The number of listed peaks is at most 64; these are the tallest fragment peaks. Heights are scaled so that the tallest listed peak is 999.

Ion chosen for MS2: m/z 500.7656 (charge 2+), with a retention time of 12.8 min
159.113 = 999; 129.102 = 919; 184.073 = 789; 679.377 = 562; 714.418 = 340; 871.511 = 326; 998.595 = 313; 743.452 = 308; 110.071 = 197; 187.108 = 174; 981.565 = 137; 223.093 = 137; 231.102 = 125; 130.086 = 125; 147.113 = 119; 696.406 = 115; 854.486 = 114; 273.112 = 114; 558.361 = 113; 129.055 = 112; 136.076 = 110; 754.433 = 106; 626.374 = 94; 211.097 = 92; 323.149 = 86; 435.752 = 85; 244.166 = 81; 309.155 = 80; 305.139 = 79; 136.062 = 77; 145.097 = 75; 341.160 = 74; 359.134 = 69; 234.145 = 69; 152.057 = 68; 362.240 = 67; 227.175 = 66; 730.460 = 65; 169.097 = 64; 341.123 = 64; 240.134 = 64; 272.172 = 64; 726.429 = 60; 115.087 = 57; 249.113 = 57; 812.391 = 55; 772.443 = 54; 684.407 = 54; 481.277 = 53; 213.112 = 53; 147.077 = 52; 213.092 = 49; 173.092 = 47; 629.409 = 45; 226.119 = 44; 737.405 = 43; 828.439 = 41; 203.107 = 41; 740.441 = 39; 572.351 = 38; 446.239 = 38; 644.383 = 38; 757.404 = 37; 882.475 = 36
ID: ATAEKCLHK (prob. 0.90)
Modified residues: none | Molecular formula: C42H73N13O13S | Calculated monoisotopic mass: 999.5172 Da | Error: -0.5 ppm | Intensity explained: 18% | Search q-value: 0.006 | Species: Homo sapiens | Observed mass: 999.517 Da | Order not shown by the fragments: A1-T2, E4-H8
Fragment ions:
159.113 = 999 = none; 129.102 = 919 = y1-H2O; 184.073 = 789 = none; 679.377 = 562 = none; 714.418 = 340 = none; 871.511 = 326 = none; 998.595 = 313 = none; 743.452 = 308 = none; 110.071 = 197 = Imm-H; 187.108 = 174 = none; 981.565 = 137 = none; 223.093 = 137 = none; 231.102 = 125 = none; 130.086 = 125 = y1-NH3; 147.113 = 119 = y1; 696.406 = 115 = none; 854.486 = 114 = none; 273.112 = 114 = none; 558.361 = 113 = none; 129.055 = 112 = none; 136.076 = 110 = none; 754.433 = 106 = none; 626.374 = 94 = none; 211.097 = 92 = none; 323.149 = 86 = none; 435.752 = 85 = none; 244.166 = 81 = none; 309.155 = 80 = none; 305.139 = 79 = none; 136.062 = 77 = none; 145.097 = 75 = a2; 341.160 = 74 = none; 359.134 = 69 = none; 234.145 = 69 = none; 152.057 = 68 = none; 362.240 = 67 = none; 227.175 = 66 = none; 730.460 = 65 = none; 169.097 = 64 = none; 341.123 = 64 = none; 240.134 = 64 = none; 272.172 = 64 = none; 726.429 = 60 = none; 115.087 = 57 = none; 249.113 = 57 = none; 812.391 = 55 = none; 772.443 = 54 = none; 684.407 = 54 = none; 481.277 = 53 = none; 213.112 = 53 = none; 147.077 = 52 = none; 213.092 = 49 = none; 173.092 = 47 = b2; 629.409 = 45 = none; 226.119 = 44 = b3-H2O; 737.405 = 43 = none; 828.439 = 41 = y7; 203.107 = 41 = none; 740.441 = 39 = none; 572.351 = 38 = none; 446.239 = 38 = none; 644.383 = 38 = none; 757.404 = 37 = y6; 882.475 = 36 = none

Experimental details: Origin (species): Homo sapiens. The peptides were not produced by a protease digestion step. The measurements were made on orbitrap.